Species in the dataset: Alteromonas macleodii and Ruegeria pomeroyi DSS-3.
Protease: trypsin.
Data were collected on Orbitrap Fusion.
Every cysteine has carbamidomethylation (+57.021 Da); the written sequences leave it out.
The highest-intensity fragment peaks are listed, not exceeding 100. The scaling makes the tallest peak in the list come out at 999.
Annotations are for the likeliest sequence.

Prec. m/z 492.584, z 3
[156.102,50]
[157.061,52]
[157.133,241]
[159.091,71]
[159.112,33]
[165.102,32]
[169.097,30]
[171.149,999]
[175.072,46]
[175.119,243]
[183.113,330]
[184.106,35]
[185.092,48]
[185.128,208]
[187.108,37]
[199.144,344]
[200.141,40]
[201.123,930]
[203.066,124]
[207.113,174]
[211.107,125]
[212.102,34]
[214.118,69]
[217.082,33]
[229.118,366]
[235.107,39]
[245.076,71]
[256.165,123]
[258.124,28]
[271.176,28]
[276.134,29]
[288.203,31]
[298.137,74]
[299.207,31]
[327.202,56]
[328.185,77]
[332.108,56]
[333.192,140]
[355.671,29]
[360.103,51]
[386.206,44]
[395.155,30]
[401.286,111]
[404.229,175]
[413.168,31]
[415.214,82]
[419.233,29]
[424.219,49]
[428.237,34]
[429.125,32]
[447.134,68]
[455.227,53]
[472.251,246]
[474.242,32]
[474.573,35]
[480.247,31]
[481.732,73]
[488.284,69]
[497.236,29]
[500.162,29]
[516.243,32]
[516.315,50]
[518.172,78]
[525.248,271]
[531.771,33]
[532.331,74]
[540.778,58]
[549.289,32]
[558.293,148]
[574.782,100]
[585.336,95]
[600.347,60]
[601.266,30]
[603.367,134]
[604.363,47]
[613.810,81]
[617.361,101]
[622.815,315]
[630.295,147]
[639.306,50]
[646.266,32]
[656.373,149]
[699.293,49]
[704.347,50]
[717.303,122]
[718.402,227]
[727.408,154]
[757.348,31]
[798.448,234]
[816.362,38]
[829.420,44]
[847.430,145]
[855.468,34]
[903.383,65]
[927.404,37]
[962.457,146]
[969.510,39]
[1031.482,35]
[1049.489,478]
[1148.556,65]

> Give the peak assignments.
333.192: y2 +WK; 404.229: y3 +A; 847.430: y7; 424.219: y7^2; 962.457: y8 +D; 481.732: y8^2; 1049.489: y9 +S; 525.248: y9^2; 1148.556: y10 +V; 574.782: y10^2; 639.306: y11^2 +E; 199.144: b2 +VV; 328.185: b3 +E; 829.420: y7-18; 415.214: y7-18^2; 1031.482: y9-18; 516.243: y9-18^2; 630.295: y11-18^2; 171.149: a2; 271.176: int AKA; 332.108: int SDE; 360.103: int DED; 386.206: int DAKA; 447.134: int SDED; 159.091: Imm-W

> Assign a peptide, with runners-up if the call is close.
VVEVSDEDAKAWK
Conf.: confident

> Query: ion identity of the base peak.
The ion a2 gives the peak at m/z 171.149; it corresponds to the first 2 residues (VV), charge 1+, minus CO.

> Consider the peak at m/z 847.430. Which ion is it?
The peak at m/z 847.430 is y7: the last 7 residues (EDAKAWK), charge 1+.